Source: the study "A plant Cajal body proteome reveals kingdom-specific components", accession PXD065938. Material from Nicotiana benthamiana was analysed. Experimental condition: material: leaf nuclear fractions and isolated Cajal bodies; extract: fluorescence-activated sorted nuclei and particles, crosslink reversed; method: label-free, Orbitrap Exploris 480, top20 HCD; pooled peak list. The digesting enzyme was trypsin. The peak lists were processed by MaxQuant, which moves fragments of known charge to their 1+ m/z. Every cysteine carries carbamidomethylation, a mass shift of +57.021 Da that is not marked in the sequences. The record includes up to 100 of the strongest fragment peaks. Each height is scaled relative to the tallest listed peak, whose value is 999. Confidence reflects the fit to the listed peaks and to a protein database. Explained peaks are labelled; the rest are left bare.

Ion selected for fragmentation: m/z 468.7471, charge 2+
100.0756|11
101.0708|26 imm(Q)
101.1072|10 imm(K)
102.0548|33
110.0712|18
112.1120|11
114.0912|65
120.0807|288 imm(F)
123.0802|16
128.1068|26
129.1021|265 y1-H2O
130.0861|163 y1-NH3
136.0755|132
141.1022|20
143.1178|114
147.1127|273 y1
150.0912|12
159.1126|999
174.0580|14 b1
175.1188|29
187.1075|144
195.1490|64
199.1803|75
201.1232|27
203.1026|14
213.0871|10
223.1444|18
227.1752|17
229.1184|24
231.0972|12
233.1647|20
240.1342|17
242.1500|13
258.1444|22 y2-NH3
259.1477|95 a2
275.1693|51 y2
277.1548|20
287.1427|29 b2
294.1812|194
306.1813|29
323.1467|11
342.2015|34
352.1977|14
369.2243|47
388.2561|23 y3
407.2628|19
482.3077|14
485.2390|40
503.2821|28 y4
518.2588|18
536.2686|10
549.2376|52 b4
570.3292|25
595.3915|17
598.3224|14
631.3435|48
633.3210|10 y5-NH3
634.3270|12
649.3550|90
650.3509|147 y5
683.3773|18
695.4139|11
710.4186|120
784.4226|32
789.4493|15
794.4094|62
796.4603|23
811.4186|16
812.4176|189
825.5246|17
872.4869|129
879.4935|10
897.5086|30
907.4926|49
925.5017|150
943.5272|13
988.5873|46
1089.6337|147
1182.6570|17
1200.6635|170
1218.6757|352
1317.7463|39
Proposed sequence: [Acetyl]-MLFDIQK (90%)
Modified residues: acetylation on the N-terminus; Precursor error: +1.1 ppm; Explained intensity: 26%; Bonds covered: 6 of 6; Stretches of unproven order: none